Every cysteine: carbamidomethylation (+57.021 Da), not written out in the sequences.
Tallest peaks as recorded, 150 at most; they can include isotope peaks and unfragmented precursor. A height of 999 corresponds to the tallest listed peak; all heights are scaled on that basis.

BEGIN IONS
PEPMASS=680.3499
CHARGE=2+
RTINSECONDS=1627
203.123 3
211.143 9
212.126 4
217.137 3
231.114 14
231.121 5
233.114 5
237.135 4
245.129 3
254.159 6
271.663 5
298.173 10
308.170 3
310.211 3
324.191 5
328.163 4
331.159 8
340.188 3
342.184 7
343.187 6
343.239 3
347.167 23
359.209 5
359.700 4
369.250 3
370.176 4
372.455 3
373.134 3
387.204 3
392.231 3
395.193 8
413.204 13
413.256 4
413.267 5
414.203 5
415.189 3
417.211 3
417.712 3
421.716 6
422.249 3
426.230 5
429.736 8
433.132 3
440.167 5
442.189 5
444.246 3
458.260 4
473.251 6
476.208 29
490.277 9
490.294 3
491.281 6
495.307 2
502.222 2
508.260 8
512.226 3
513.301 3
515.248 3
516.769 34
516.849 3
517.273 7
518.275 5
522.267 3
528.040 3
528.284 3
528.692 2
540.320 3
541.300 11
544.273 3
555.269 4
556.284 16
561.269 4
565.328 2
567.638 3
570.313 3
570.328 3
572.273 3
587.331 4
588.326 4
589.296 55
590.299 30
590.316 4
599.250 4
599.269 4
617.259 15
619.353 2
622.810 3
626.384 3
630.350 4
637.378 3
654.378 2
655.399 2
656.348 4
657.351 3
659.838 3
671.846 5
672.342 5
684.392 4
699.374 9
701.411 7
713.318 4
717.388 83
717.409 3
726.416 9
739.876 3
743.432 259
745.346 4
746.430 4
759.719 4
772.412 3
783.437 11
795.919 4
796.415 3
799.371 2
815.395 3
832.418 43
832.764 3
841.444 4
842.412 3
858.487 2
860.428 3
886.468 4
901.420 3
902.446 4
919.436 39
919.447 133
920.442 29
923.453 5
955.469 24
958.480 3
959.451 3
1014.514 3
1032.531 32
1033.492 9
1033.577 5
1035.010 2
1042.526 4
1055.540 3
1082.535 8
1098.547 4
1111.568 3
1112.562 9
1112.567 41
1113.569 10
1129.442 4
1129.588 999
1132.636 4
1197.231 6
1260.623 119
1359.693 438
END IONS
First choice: VMPISDKLEGDR - 0.99
Chemical formula: C57H98N16O20S
Precursor mass error: -0.8 ppm
Explained intensity: 73%
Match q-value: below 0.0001
Organism: Caulobacter vibrioides
Observed mass: 1358.685 Da
Order not shown by the fragments: G10-R12
Identified fragments:
- 203.123: a2
- 211.143: int PI
- 231.114: b2
- 331.159: int SDK
- 342.184: int MPI
- 347.167: y3
- 413.204: int PISD
- 414.203: int PISD isotope
- 444.246: int ISDK
- 476.208: y4
- 508.260: y9-NH3²⁺
- 516.769: y9²⁺
- 517.273: y9²⁺ isotope
- 528.284: b5
- 541.300: int PISDK
- 589.296: y5
- 590.299: y5 isotope
- 654.378: int PISDKL
- 699.374: y6-H2O
- 717.388: y6
- 815.395: y7-NH3
- 832.418: y7
- 919.447: y8
- 920.442: y8 isotope
- 1014.514: y9-H2O
- 1032.531: y9
- 1111.568: y10-H2O
- 1112.567: y10-NH3
- 1113.569: y10-NH3 isotope
- 1129.588: y10
- 1260.623: y11
- 1359.693: prec
Looks chimeric with: MLAADDPRPAFR/2 at m/z 680.35, with b2 245.129, b4 387.204, y4 490.277, b6 617.259, y6 743.432

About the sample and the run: Species: Caulobacter vibrioides NA1000. Sample details: strain: NA1000; material: whole cells. The digesting enzyme was trypsin. Recorded on timsTOF Pro.